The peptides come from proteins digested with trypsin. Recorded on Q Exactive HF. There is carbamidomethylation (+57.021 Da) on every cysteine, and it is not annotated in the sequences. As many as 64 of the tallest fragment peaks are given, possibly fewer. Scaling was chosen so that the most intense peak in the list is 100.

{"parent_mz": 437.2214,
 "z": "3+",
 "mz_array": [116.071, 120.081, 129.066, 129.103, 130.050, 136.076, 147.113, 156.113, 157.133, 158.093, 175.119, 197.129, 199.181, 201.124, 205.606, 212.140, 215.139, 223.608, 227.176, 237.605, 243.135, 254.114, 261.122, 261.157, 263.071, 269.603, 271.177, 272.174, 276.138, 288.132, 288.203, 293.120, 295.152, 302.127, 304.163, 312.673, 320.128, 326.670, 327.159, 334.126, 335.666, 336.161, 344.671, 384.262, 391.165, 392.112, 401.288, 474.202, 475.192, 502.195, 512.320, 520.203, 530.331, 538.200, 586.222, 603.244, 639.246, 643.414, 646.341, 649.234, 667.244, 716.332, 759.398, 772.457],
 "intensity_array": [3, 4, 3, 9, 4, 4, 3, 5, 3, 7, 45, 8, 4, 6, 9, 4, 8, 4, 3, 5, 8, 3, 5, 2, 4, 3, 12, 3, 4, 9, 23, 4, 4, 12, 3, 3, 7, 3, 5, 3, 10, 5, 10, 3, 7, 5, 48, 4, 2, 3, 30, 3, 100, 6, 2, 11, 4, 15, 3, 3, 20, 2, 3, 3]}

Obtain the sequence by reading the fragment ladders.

With a charge of 3+, the precursor at m/z 437.2214 amounts to 1308.642 Da as a neutral molecule.

The y-ion series, read from the C-terminus, with a start of 19.018 (water plus a proton):
y1 175.119: +156.101 = R
y2 288.203: +113.084 = L/I
y3 401.288: +113.085 = L/I
y4 530.331: +129.043 = E
y5 643.414: +113.083 = L/I
y6 772.457: +129.043 = E
MH+ exceeds the last y ion by 537.19, corresponding to residues not identified by this step

Take a proton (1.007) as the start and read the b series from the N-terminus:
b2 276.138: +275.131 = possibly F + Q, or K + M(+15.99) (order not shown)
b3 391.165: +115.027 = D
b4 538.200: +147.035 = M(+15.99)
b5 667.244: +129.044 = E

Reading, N- to C-terminus: (275.131 Da)DM(ox)ELELLR (unresolved stretches are given as masses). L stands for leucine or isoleucine, which have the same mass.

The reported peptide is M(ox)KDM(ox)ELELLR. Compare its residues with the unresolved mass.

Gap 275.131 -> M(ox)K (275.130)
Calculated mass 1308.642 Da; observed 1308.642 Da.

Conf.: confident, 99%
Matched peaks: 175.119 -> y1; 288.203 -> y2; 401.288 -> y3; 530.331 -> y4; 643.414 -> y5; 772.457 -> y6; 276.138 -> b2; 391.165 -> b3; 538.200 -> b4; 269.603 -> b4^2+; 667.244 -> b5; 334.126 -> b5^2+; 158.093 -> y1-17; 271.177 -> y2-17; 384.262 -> y3-17; 512.320 -> y4-18; 212.140 -> b2-64; 474.202 -> b4-64; 603.244 -> b5-64; 649.234 -> b5-18; 716.332 -> b6-64; 639.246 -> a5; 199.181 -> LL-28 internal; 215.139 -> EL-28 internal; 227.176 -> LL internal; 243.135 -> EL internal; 263.071 -> DM(ox) internal; 392.112 -> DM(ox)E internal